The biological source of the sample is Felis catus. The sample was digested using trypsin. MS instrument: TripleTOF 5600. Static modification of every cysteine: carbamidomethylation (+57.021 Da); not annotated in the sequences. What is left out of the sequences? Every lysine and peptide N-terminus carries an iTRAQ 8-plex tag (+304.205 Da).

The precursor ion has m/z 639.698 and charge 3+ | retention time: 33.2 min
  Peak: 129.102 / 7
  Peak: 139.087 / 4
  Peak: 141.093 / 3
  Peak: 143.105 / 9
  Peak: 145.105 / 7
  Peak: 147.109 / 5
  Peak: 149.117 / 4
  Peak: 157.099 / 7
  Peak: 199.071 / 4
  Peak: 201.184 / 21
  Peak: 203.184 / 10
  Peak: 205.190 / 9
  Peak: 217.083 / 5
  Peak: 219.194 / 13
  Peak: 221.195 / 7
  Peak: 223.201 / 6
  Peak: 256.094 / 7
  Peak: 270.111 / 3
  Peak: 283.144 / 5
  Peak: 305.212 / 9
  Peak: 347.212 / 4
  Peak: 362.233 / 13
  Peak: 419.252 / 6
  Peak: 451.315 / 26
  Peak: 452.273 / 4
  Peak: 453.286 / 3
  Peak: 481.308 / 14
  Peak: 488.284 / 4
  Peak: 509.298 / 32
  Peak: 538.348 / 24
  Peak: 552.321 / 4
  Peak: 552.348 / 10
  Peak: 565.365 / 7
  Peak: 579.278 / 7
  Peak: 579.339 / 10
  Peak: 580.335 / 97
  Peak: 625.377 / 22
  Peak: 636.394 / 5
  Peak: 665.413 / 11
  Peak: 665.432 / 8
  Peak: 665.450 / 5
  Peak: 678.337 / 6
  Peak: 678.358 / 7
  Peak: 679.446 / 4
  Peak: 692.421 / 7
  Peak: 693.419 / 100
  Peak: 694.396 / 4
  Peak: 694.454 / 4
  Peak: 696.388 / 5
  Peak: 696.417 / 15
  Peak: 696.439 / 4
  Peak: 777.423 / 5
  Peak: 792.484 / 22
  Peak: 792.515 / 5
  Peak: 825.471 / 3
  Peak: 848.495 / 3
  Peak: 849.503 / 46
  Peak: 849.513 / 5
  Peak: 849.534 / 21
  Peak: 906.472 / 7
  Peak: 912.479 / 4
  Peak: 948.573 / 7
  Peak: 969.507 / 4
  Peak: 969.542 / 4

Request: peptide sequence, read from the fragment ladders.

The precursor ion at m/z 639.698 carries charge 3+, so its neutral mass is 1916.072 Da.

Here is the y series, read from the C-terminus and starting from water plus a proton (19.018):
y1 451.315: +432.297 = K(+304.21)
y2 538.348: +87.033 = S
y3 625.377: +87.029 = S
y4 696.417: +71.040 = A
y6 912.479: +216.062 = possibly D + T, or E + S (order not shown)
y7 969.507: +57.028 = G
Last y -> MH+ (whole peptide): 947.57 = residues not identified by this step

Beginning at a proton (1.007), read the b ions from the N-terminus:
b1 362.233: +361.226 = G with the terminal +304.21
b2 509.298: +147.065 = F
b3 580.335: +71.037 = A
b4 693.419: +113.084 = L/I
b5 792.484: +99.065 = V
b6 849.513: +57.029 = G
b7 948.573: +99.060 = V

Putting the steps together: GFALVGVG[gap 216.062]ASSK. This is not a full sequence. I and L are not distinguished.

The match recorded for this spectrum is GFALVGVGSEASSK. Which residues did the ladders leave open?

The gap of 216.062 is SE, calculated 216.075.
Its calculated mass is 1916.083 Da, and the precursor gives 1916.072.

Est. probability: 99%
Labelled peaks: [(305.212, "intact tag"), (362.233, "b1"), (451.315, "y1"), (481.308, "a2"), (509.298, "b2"), (538.348, "y2"), (552.348, "a3"), (580.335, "b3"), (625.377, "y3"), (693.419, "b4"), (696.388, "y12-NH3^2+"), (696.417, "y4"), (792.484, "b5"), (849.513, "b6"), (912.479, "y6"), (948.573, "b7"), (969.507, "y7")]